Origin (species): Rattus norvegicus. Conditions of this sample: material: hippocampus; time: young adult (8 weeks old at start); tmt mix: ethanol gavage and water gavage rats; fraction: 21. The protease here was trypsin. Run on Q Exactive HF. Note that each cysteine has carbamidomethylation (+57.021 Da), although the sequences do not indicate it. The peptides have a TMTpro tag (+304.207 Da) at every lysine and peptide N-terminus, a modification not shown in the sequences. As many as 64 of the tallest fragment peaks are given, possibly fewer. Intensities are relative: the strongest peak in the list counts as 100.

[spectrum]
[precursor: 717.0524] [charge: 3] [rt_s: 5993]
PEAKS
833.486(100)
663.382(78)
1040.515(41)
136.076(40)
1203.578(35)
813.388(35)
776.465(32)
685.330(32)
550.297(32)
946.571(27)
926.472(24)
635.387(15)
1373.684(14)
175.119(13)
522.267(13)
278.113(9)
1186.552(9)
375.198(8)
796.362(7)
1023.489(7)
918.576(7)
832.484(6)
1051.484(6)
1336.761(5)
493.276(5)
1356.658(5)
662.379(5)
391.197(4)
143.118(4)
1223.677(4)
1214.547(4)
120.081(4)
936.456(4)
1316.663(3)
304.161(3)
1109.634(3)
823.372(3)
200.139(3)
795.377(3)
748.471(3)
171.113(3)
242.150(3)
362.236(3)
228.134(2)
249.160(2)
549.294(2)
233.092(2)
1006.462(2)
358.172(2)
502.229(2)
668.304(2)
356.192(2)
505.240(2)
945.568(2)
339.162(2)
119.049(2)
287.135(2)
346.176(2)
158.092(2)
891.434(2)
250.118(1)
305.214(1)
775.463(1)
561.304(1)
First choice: GMGLLGLYNLQYFAER
Conf.: almost certain
Modified residues: only the fixed ones | Chemical formula: C93[13C]7H154N22[15N]2O26S | Mass error: -0.4 ppm | Bond coverage: 15 of 15 | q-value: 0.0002 | Residues the ladder does not order: none
Ions assigned: F immonium 120.08 | Y immonium 136.08 | internal GL-CO 143.12 | y1-NH3 158.09 | internal GL 171.11 | y1 175.12 | internal NL-CO 200.14 | internal NL 228.13 | internal LQ 242.15 | internal YN-CO 250.12 | internal YN 278.11 | y2-NH3 287.14 | y2 304.16 | intact tag 305.21 | internal NLQ 356.19 | y3-NH3 358.17 | b1 362.24 | y3 375.20 | internal LYN 391.20 | b2 493.28 | y4-NH3 505.24 | y4 522.27 | b3 550.30 | a4 635.39 | b4 663.38 | y5-NH3 668.30 | y5 685.33 | a5 748.47 | b5 776.47 | y6-H2O 795.38 | y6-NH3 796.36 | y6 813.39 | b6 833.49 | a7 918.58 | y7 926.47 | b7 946.57 | y8-NH3 1023.49 | y8 1040.52 | b8 1109.63 | y9-NH3 1186.55 | y9 1203.58 | b9 1223.68 | y10 1316.66 | b10 1336.76 | y11-NH3 1356.66 | y11 1373.68